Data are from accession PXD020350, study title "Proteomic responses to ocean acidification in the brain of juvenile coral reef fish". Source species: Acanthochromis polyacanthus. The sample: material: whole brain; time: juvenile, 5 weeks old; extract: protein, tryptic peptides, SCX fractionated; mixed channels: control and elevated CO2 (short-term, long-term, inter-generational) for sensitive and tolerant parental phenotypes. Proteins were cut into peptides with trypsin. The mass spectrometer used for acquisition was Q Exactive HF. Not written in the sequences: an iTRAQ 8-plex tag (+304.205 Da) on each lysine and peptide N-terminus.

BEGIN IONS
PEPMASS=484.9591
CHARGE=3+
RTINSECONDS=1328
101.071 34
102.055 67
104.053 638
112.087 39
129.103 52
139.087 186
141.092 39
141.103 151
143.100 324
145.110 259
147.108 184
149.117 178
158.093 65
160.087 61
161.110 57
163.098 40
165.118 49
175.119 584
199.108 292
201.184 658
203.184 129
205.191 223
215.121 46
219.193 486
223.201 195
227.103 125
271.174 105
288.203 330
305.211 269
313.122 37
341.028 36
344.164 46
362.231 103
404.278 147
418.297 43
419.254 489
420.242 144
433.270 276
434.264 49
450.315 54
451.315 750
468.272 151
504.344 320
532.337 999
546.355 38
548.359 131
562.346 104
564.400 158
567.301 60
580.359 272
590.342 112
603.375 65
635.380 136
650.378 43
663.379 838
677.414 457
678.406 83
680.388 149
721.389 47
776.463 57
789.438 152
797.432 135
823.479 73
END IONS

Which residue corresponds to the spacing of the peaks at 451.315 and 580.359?
A residue mass of 129.043, that of glutamate (E), matches the observed gap of 129.044.

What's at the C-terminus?
K = lysine.

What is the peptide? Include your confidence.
{"GGIMLPEK": "confident"}

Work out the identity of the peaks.
imm(E) = 102.055, imm(M) = 104.053, whole tag = 305.211, b1 = 362.231, b2 = 419.254, y1 = 451.315, a3 = 504.344, b3 = 532.337, y2-H2O = 562.346, y2 = 580.359, a4 = 635.380, b4 = 663.379, y3 = 677.414, b5 = 776.463